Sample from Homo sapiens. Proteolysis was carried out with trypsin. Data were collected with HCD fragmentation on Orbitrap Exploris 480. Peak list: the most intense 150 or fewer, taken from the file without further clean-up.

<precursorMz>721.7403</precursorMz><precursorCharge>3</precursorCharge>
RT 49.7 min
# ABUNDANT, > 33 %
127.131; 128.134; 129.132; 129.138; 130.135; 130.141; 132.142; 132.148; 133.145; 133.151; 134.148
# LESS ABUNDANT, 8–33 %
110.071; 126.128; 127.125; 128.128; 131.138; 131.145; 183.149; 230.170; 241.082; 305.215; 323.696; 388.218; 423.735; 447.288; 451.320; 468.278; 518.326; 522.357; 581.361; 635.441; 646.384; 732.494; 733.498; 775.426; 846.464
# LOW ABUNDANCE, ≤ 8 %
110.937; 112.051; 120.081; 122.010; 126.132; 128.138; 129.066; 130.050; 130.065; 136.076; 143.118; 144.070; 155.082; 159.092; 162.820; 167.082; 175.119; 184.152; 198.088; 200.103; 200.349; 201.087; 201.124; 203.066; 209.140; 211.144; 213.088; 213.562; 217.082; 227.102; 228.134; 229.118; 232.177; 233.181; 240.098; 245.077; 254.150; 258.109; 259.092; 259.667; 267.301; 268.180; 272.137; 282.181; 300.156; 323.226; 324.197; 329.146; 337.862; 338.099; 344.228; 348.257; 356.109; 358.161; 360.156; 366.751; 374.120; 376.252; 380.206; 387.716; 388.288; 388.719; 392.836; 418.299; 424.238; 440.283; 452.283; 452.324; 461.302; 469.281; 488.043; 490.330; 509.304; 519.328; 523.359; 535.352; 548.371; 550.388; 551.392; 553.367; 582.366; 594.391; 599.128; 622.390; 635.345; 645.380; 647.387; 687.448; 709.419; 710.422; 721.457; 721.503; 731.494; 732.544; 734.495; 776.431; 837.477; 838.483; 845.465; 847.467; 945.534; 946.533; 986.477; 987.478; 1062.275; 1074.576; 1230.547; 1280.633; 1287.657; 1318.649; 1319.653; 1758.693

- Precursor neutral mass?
  2162.199 Da = 3 × (m/z − 1.00728).

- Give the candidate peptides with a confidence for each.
  (tmtpro)-AAAQEAVEEDIPIAK(tmtpro) (0.99)

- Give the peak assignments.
  * 451.320 = y1
* 522.357 = y2
* 635.441 = y3
* 732.494 = y4
* 366.751 = y4^2+
* 376.252 = b1
* 447.288 = b2
* 518.326 = b3
* 646.384 = b4
* 775.426 = b5
* 846.464 = b6
* 945.534 = b7
* 1074.576 = b8
* 1318.649 = b10
* 348.257 = a1
* 490.330 = a3
* 282.181 = internal PIA
* 300.156 = internal EAV
* 329.146 = internal AQE
* 356.109 = internal EED-18
* 358.161 = internal VEE
* 374.120 = internal EED
* 305.215 = cleaved tag
* 126.128 = tag reporter
* 126.132 = tag reporter
* 127.125 = tag reporter
* 127.131 = tag reporter
* 128.128 = tag reporter
* 128.134 = tag reporter
* 128.138 = tag reporter
* 129.132 = tag reporter
* 129.138 = tag reporter
* 130.135 = tag reporter
* 130.141 = tag reporter
* 131.138 = tag reporter
* 131.145 = tag reporter
* 132.142 = tag reporter
* 132.148 = tag reporter
* 133.145 = tag reporter
* 133.151 = tag reporter
* 134.148 = tag reporter
* 452.324 = y1 M+1
* 519.328 = b3 M+1
* 523.359 = y2 M+1
* 647.387 = b4 M+1
* 733.498 = y4 M+1
* 734.495 = y4 M+2
* 776.431 = b5 M+1
* 847.467 = b6 M+1
* 946.533 = b7 M+1
* 1319.653 = b10 M+1

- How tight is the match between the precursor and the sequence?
  Theoretical m/z 721.7433; mass error -4.1 ppm.